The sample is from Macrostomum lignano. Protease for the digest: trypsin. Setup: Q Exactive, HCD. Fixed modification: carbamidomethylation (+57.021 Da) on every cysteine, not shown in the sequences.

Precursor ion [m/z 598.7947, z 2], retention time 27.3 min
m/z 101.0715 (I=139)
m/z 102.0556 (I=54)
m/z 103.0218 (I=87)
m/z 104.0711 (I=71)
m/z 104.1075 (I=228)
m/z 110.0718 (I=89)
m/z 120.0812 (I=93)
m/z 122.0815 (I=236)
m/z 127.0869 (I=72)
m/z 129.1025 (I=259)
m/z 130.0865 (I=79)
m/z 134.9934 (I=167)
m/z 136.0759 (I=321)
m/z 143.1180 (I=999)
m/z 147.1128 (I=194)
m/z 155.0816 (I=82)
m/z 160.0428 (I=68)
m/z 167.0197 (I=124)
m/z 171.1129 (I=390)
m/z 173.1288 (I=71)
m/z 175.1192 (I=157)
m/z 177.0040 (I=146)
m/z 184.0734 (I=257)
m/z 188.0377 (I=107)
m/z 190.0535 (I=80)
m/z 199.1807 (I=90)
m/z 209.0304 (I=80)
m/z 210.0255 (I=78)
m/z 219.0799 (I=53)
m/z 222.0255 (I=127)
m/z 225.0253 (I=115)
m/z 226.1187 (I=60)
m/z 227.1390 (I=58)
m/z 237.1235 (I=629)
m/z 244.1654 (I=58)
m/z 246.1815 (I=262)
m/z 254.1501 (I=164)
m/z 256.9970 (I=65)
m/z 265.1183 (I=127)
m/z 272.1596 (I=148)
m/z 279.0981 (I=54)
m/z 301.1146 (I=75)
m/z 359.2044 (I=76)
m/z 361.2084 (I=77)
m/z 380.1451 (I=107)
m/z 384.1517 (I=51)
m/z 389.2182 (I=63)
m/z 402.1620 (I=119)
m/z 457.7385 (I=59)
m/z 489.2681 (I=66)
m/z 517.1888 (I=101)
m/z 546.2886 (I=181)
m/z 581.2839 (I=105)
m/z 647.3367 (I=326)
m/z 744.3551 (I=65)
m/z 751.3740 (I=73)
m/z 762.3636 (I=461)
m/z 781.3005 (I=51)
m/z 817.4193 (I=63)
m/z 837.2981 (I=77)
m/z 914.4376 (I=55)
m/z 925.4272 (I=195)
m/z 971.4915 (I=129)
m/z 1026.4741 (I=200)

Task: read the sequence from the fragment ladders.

At charge 2+, a precursor m/z of 598.7947 gives a neutral mass of 1195.575 Da.

We read the y series from the C-terminus, starting from water plus a proton (19.018):
y1 147.1128: +128.0950 = K
y2 246.1815: +99.0687 = V
y3 361.2084: +115.0269 = D
y ion 489.2681: +128.0597 = tentatively Q, or A + G, order unknown
y ion 546.2886: +57.0205 = G
y ion 647.3367: +101.0481 = T
y ion 762.3636: +115.0269 = D
y ion 925.4272: +163.0636 = Y
y ion 1026.4741: +101.0469 = T
The whole peptide (MH+) lies 170.11 above the last y ion, matching tentatively A + V, or G + L/I, order unknown

With a proton (1.007) as the starting point, the b ladder from the N-terminus reads:
b2 171.1129: +170.1056 = tentatively A + V, or G + L/I, order unknown
b3 272.1596: +101.0467 = T

These singly charged ions give only part of the sequence: <gap 170.1056>TYDTG<gap 128.0597>DVK.

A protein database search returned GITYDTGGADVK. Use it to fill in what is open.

170.1056: GI, 170.106 by calculation
128.0597: GA, 128.059 by calculation
Its calculated mass is 1195.572 Da, and the precursor gives 1195.575.

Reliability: high, 99%
Fragment ions:
129.1025 y1-H2O
130.0865 y1-NH3
136.0759 immonium Y
143.1180 a2
147.1128 y1
171.1129 b2
237.1235 internal TY-CO
244.1654 a3
246.1815 y2
254.1501 b3-H2O
265.1183 internal TY
272.1596 b3
279.0981 internal YD
301.1146 internal GGAD
361.2084 y3
380.1451 internal TYD
489.2681 y5
546.2886 y6
647.3367 y7
744.3551 y8-H2O
762.3636 y8
925.4272 y9
1026.4741 y10